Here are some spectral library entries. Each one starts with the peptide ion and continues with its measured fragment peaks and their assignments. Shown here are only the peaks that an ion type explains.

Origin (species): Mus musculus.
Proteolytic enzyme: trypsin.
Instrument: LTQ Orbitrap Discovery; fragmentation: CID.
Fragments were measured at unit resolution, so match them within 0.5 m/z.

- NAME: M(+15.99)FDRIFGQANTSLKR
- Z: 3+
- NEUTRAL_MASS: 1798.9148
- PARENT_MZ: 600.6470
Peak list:
395.12 : 26 [y7²⁺]
503.40 : 54 [y4]
506.36 : 93 [b8²⁺]
561.56 : 32 [y10²⁺]
604.46 : 26 [y5]
679.26 : 62 [b5]
680.40 : 35 [b5 13C]
696.09 : 38 [y12²⁺]
701.37 : 49 [y6-NH3]
718.39 : 100 [y6]
749.44 : 33 [b13²⁺]
753.85 : 45 [y13²⁺]
789.41 : 46 [y7]
826.25 : 53 [b6]
1082.40 : 49 [b9]
Posterior probability: 0.99